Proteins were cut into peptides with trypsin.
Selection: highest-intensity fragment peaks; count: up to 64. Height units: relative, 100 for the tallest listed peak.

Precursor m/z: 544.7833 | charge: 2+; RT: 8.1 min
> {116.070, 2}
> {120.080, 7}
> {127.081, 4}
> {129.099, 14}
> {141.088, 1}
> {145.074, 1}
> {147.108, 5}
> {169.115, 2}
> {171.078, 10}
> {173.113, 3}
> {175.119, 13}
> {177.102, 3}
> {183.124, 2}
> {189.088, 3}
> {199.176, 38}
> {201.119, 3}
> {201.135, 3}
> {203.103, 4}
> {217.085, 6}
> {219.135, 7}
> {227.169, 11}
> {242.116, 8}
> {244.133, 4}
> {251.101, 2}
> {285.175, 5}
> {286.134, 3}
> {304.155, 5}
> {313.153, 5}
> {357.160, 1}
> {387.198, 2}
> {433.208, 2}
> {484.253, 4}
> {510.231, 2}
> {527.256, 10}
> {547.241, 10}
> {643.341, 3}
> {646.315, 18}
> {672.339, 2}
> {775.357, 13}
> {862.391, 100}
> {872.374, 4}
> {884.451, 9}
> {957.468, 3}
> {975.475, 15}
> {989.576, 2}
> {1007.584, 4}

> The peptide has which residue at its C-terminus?
R, arginine.

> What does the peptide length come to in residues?
The peptide is 9 residues long.

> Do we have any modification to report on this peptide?
No modifications to list.

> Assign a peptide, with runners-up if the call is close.
LLSEVNEER (firm)

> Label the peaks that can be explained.
175.119 = y1 | 433.208 = y3 | 646.315 = y5 | 775.357 = y6 | 862.391 = y7 | 957.468 = y8-18 | 975.475 = y8

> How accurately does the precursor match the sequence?
Taking 544.7828 as the calculated m/z, the error equals +1.0 ppm.